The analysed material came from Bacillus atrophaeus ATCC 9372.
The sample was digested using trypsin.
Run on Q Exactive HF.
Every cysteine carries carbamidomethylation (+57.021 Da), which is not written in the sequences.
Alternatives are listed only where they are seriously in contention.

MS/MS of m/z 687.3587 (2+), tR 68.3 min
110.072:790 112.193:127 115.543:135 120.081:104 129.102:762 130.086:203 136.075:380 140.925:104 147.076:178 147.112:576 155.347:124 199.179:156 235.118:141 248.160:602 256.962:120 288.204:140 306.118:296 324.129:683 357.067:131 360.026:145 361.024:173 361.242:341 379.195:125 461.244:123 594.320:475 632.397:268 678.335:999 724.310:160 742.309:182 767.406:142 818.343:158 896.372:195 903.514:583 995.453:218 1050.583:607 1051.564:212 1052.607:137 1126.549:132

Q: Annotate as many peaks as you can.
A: 147.112 y1, 248.160 y2, 361.242 y3, 632.397 y6, 903.514 y9, 1050.583 y10, 594.320 y11(2+), 324.129 b3, 742.309 b7, 1126.549 b11, 129.102 y1-18, 130.086 y1-17, 306.118 b3-18, 724.310 b7-18, 896.372 b9-18, 995.453 b10-18, 110.072 Imm-H, 120.081 Imm-F

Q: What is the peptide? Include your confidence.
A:
- EGHFDGVATVLTK 99%

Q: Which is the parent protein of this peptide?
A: Pantothenate synthetase (panC, A0ABM5LXR5), residues 122 to 134.